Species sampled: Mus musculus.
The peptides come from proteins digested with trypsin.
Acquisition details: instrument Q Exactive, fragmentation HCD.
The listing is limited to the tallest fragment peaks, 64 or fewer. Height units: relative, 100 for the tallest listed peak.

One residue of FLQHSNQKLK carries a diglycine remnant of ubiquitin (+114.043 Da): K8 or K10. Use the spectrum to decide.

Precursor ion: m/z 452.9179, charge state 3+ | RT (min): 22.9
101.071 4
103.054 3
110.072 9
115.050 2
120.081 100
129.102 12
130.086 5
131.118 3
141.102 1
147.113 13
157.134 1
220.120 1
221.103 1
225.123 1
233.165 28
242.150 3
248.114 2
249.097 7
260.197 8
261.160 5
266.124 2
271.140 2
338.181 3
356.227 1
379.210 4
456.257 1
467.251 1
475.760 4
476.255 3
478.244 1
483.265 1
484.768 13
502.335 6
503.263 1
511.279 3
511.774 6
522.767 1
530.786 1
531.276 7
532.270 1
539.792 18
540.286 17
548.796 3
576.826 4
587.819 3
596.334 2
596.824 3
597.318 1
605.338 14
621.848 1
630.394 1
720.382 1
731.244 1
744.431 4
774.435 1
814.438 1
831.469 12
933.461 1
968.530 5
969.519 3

The observation of y1 at 147.113 and y2 at 260.197 is consistent with K8 and inconsistent with K10. The modification resides on K8; written in full, FLQHSNQK(gg)LK.

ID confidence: near certain
Marked peaks:
y1 147.113
y2 260.197
y3 502.335
y4 630.394
y5 744.431
y6 831.469
y7 968.530
y7^2 484.768
y8^2 548.796
y9^2 605.338
b2 261.160
y1-H2O 129.102
y1-NH3 130.086
y6-NH3 814.438
y7-H2O^2 475.760
y7-NH3^2 476.255
y8-H2O^2 539.792
y8-NH3^2 540.286
y9-H2O^2 596.334
a2 233.165
internal-LQ 242.150
internal-QH 266.124
internal-K(gg)L 356.227
internal-LQH 379.210
imm(Q) 101.071
imm(H) 110.072
imm(F) 120.081